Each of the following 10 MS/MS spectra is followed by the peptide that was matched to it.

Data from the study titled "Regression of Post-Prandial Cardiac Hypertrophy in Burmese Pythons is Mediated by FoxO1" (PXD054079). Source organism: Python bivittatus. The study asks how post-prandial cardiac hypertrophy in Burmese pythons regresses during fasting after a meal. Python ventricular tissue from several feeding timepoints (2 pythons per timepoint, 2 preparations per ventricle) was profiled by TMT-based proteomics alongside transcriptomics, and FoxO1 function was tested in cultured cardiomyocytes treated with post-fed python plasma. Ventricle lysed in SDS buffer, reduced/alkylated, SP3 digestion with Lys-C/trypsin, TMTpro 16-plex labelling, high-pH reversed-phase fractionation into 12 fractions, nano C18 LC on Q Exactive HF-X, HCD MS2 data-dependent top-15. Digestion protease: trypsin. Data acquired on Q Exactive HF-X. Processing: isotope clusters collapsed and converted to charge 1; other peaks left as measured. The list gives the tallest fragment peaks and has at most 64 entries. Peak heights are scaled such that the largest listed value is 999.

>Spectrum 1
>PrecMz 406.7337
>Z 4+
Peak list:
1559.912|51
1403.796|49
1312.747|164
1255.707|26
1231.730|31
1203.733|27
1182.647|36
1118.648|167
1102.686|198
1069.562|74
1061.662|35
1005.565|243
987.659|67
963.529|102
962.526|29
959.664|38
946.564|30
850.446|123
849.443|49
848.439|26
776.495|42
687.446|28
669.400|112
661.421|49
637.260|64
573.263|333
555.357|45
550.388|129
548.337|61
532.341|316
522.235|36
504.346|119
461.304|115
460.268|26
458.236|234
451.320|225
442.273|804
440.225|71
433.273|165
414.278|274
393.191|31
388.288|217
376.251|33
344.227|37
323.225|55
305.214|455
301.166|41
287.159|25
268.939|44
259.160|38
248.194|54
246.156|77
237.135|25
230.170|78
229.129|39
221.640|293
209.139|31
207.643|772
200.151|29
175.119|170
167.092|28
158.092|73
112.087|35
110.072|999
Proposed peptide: [TMTpro]-HLK[TMTpro]DEM[Oxidation]AR 0.99
Elemental formula: C57[13C]14H120N16[15N]4O20S
Share of listed intensity explained: 58%
Neutral mass: 1622.906 Da
Residues whose order the peaks leave open: none
Fragment matches:
ion	m/z
Imm-H	110.07
Imm-R-NH3	112.09
y1-NH3	158.09
y1	175.12
b1^2+	221.64
y2-NH3	229.13
y2	246.16
cleaved tag	305.21
y3	393.19
a1	414.28
b1	442.27
y4-CH4SO	458.24
y4	522.24
b2	555.36
y5-CH4SO	573.26
y5	637.26
int(LK[TMTpro]D)	661.42
a3	959.66
b3	987.66
y6-CH4SO	1005.57
y6	1069.56
b4	1102.69
y7-CH4SO	1118.65
y7	1182.65
a5	1203.73
b5	1231.73

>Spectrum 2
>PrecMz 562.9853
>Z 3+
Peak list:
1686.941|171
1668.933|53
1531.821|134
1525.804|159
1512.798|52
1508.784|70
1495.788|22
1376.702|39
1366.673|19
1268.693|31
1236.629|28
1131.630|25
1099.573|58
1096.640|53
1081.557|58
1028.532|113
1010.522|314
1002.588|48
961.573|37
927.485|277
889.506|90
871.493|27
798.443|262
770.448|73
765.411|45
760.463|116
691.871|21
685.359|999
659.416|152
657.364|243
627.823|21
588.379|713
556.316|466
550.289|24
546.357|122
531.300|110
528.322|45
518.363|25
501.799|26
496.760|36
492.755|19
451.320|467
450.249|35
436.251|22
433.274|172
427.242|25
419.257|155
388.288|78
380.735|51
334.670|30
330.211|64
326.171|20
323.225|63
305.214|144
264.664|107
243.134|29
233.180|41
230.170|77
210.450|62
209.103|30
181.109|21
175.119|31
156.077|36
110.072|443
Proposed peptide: [TMTpro]-NHEIETAHK[TMTpro] 0.99
Elemental formula: C61[13C]14H121N17[15N]4O22
Share of listed intensity explained: 76%
Neutral mass: 1685.934 Da
Residues whose order the peaks leave open: none
Fragment matches:
ion	m/z
Imm-H	110.07
int(AH-CO)	181.11
int(AH)	209.10
int(EI)	243.13
cleaved tag	305.21
y3^2+	330.21
b3-NH3^2+	334.67
y4^2+	380.74
b1	419.26
y5-H2O^2+	436.25
y1	451.32
y6^2+	501.80
a2	528.32
b7^2+	550.29
b2	556.32
y2	588.38
a3	657.36
y3	659.42
b3	685.36
y4	760.46
a4	770.45
b4	798.44
y5-H2O	871.49
y5	889.51
b5	927.49
y6	1002.59
b6-H2O	1010.52
b6	1028.53
b7-H2O	1081.56
b7	1099.57
y7	1131.63
b8	1236.63
y8	1268.69
precursor	1686.94

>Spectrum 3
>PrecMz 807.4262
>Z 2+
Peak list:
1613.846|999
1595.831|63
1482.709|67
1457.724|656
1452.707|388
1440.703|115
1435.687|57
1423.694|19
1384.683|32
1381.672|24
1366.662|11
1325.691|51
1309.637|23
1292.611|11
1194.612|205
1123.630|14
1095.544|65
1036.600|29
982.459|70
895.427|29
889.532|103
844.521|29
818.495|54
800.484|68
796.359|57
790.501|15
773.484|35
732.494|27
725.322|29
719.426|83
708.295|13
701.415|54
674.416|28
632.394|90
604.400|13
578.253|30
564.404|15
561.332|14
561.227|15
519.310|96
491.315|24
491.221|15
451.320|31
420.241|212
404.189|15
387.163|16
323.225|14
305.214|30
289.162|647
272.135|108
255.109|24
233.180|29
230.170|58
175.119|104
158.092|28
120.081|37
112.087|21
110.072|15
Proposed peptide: [TMTpro]-DVLSVAFSSDNR 0.99
Elemental formula: C63[13C]7H113N17[15N]2O24
Share of listed intensity explained: 66%
Neutral mass: 1612.838 Da
Residues whose order the peaks leave open: none
Fragment matches:
ion	m/z
Imm-R-NH3	112.09
Imm-F	120.08
y1-NH3	158.09
y1	175.12
y2-NH3	272.14
y2	289.16
cleaved tag	305.21
y3-NH3	387.16
y3	404.19
b1	420.24
y4	491.22
a2	491.32
b2	519.31
y5-NH3	561.23
y5	578.25
a3	604.40
b3	632.39
b4-H2O	701.42
y6-NH3	708.30
b4	719.43
y6	725.32
a5	790.50
y7	796.36
b5-H2O	800.48
b5	818.50
b6	889.53
y8	895.43
y9	982.46
b7	1036.60
y10	1095.54
b8	1123.63
y11	1194.61
b10	1325.69
precursor	1613.85

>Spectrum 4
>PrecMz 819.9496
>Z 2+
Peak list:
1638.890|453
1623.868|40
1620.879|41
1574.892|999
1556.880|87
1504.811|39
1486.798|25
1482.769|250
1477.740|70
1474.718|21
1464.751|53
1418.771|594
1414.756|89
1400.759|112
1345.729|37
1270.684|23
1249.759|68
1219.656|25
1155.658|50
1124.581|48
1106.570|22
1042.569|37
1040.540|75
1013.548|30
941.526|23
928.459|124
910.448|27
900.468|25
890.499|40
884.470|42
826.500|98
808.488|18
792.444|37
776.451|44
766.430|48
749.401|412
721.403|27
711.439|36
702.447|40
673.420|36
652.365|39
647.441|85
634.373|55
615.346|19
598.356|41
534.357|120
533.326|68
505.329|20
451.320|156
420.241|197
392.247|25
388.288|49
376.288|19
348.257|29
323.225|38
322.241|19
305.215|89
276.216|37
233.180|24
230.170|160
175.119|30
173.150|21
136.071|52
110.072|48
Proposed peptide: [TMTpro]-ISEDSSQHK[TMTpro] 0.90
Elemental formula: C57[13C]14H117N15[15N]4O24
Share of listed intensity explained: 22%
Neutral mass: 1637.885 Da
Residues whose order the peaks leave open: I1-S2, S5-H8
Fragment matches:
ion	m/z
Imm-H	110.07
cleaved tag	305.22
y1	451.32
b2	505.33
b3	634.37
a4	721.40
b4	749.40
y5	890.50
precursor	1638.89

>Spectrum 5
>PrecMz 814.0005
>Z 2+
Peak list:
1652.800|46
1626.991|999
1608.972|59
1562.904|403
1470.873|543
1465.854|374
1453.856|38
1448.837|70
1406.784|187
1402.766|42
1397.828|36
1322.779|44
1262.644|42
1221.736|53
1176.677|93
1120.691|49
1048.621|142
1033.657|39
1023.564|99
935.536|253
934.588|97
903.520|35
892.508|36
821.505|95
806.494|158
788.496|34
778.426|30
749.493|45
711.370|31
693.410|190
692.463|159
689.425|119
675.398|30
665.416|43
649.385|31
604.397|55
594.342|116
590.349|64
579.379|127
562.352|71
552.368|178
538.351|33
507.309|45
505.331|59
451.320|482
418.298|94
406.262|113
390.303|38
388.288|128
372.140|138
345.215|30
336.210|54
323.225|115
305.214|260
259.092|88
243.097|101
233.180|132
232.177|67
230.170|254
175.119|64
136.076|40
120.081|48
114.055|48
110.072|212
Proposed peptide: [TMTpro]-TTSVLELQK[TMTpro] 0.99
Elemental formula: C60[13C]14H129N13[15N]4O22
Share of listed intensity explained: 45%
Neutral mass: 1625.986 Da
Residues whose order the peaks leave open: none
Fragment matches:
ion	m/z
cleaved tag	305.21
b1	406.26
y1	451.32
b2	507.31
y2-NH3	562.35
y2	579.38
b3	594.34
a4	665.42
b4-H2O	675.40
y3	692.46
b4	693.41
b5	806.49
y4	821.51
y5	934.59
b6	935.54
y6	1033.66
b7	1048.62
y7	1120.69
b8	1176.68
y8	1221.74
precursor	1626.99

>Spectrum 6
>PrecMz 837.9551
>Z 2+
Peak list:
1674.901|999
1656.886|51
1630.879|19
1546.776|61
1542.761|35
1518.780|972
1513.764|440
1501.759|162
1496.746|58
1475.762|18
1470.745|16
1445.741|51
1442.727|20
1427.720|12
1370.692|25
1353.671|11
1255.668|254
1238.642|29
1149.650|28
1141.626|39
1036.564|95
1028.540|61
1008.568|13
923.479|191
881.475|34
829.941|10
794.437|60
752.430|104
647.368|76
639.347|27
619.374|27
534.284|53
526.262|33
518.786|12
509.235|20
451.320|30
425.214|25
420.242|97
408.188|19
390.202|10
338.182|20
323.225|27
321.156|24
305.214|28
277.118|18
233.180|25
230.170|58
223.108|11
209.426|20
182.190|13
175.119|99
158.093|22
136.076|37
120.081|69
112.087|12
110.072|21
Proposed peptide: [TMTpro]-DNLFEIITSYR 0.99
Elemental formula: C70[13C]7H120N16[15N]2O23
Share of listed intensity explained: 54%
Neutral mass: 1673.896 Da
Residues whose order the peaks leave open: none
Fragment matches:
ion	m/z
Imm-R-NH3	112.09
Imm-F	120.08
Imm-Y	136.08
y1-NH3	158.09
y1	175.12
cleaved tag	305.21
y2-NH3	321.16
y2	338.18
int(LFE)	390.20
y3-NH3	408.19
b1	420.24
y3	425.21
y4-NH3	509.24
y4	526.26
b2	534.28
a3	619.37
y5	639.35
b3	647.37
y6	752.43
b4	794.44
y7	881.48
b5	923.48
a6	1008.57
y8	1028.54
b6	1036.56
y9	1141.63
b7	1149.65
y10-NH3	1238.64
y10	1255.67
precursor	1674.90

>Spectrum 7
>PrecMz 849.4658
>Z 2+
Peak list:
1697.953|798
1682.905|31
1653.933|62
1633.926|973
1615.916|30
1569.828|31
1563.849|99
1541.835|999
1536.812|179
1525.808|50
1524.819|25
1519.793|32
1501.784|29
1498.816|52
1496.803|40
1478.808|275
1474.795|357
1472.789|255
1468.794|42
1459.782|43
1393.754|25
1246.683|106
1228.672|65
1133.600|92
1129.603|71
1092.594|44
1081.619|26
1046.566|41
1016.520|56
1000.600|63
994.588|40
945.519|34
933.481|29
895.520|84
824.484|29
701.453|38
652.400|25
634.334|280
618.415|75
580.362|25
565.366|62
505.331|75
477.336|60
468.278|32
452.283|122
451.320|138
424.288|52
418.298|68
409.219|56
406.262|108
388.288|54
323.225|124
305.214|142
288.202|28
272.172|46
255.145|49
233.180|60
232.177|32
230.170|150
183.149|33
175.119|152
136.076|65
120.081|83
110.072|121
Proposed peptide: [TMTpro]-TVLM[Oxidation]LADQMISR 0.90
Elemental formula: C66[13C]7H129N17[15N]2O22S2
Share of listed intensity explained: 16%
Neutral mass: 1696.917 Da
Residues whose order the peaks leave open: L5-D7, Q8-S11
Fragment matches:
ion	m/z
y1	175.12
cleaved tag	305.21
b1	406.26
a2	477.34
b2	505.33
b3	618.42
y5	634.33
b4-CH4SO	701.45
y8	933.48
b7-CH4SO	1000.60
y9-CH4SO	1016.52
y10-CH4SO	1129.60
y11-CH4SO	1228.67

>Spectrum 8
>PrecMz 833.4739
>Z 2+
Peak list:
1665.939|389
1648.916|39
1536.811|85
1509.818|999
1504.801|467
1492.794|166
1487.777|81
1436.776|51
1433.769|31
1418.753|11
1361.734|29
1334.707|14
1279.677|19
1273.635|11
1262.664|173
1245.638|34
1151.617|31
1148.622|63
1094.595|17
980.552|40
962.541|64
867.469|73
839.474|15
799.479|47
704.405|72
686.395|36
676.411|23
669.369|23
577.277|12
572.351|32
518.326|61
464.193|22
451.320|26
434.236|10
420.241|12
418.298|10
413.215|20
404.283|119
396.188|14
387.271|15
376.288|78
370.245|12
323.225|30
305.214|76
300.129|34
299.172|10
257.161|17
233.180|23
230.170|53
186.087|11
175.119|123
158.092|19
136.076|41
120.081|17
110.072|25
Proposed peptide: [TMTpro]-VNWYLNGQLVR 0.99
Elemental formula: C71[13C]7H121N19[15N]2O19
Share of listed intensity explained: 45%
Neutral mass: 1664.933 Da
Residues whose order the peaks leave open: L9-V10
Fragment matches:
ion	m/z
Imm-Y	136.08
y1-NH3	158.09
y1	175.12
y2-NH3	257.16
int(GQL)	299.17
int(NGQ)	300.13
cleaved tag	305.21
y3-NH3	370.25
a1	376.29
y3	387.27
b1	404.28
int(LNGQ)	413.22
int(NWY)	464.19
b2	518.33
y5	572.35
int(NWYL)	577.28
y6-NH3	669.37
a3	676.41
y6	686.40
b3	704.41
y7	799.48
a4	839.47
b4	867.47
y8	962.54
b5	980.55
b6	1094.60
y9	1148.62
b7	1151.62
y10-NH3	1245.64
y10	1262.66
b8	1279.68
precursor	1665.94

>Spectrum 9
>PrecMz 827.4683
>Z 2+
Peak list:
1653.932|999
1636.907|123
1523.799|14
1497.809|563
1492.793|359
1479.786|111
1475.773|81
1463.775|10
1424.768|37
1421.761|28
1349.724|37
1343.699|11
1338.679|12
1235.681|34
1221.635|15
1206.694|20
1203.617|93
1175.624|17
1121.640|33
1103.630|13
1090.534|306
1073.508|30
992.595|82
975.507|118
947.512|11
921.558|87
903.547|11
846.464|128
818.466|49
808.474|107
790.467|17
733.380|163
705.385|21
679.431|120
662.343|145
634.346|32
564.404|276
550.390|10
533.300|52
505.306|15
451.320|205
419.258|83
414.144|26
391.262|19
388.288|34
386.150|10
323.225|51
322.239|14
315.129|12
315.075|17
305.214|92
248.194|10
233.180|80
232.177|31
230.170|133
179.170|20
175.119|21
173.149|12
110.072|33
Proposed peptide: [TMTpro]-NNEALEDLK[TMTpro] 0.99
Elemental formula: C59[13C]14H122N14[15N]4O24
Share of listed intensity explained: 64%
Neutral mass: 1652.922 Da
Residues whose order the peaks leave open: none
Fragment matches:
ion	m/z
cleaved tag	305.21
int(NEA)	315.13
a1	391.26
b1	419.26
y1	451.32
a2	505.31
b2	533.30
y2	564.40
a3	634.35
b3	662.34
y3	679.43
a4	705.39
b4	733.38
y4-H2O	790.47
y4	808.47
precursor-H2O^2+	818.47
b5	846.46
y5-H2O	903.55
y5	921.56
a6	947.51
b6	975.51
y6	992.60
b7-NH3	1073.51
b7	1090.53
y7-H2O	1103.63
y7	1121.64
a8	1175.62
b8	1203.62
y8	1235.68
precursor	1653.93

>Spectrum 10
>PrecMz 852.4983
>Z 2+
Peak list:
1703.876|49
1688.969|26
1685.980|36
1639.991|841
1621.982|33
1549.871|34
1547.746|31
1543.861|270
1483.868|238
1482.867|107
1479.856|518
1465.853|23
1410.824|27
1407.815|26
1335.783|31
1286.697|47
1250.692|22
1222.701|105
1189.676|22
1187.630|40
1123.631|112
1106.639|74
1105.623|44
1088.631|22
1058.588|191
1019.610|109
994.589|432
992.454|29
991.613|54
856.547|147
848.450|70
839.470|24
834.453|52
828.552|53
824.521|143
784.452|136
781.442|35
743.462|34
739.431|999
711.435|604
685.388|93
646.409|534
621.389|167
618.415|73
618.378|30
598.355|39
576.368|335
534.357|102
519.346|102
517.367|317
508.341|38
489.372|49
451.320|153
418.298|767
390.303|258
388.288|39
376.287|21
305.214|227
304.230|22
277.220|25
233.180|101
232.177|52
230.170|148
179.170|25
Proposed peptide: [TMTpro]-LVEPLYSM[Oxidation]K[TMTpro] 0.99
Elemental formula: C66[13C]14H132N12[15N]4O21S
Share of listed intensity explained: 46%
Neutral mass: 1702.982 Da
Residues whose order the peaks leave open: none
Fragment matches:
ion	m/z
cleaved tag	305.21
a1	390.30
b1	418.30
y1	451.32
a2	489.37
b2	517.37
y2-CH4SO	534.36
y2	598.36
a3	618.42
y3-CH4SO	621.39
b3	646.41
y3	685.39
b4	743.46
y4-CH4SO	784.45
a5	828.55
y4	848.45
b5	856.55
a6	991.61
y6-CH4SO	994.59
b6	1019.61
y6	1058.59
b7-H2O	1088.63
b7	1106.64
y7-CH4SO	1123.63
y7	1187.63
b8-CH4SO	1189.68
y8-CH4SO	1222.70
y8	1286.70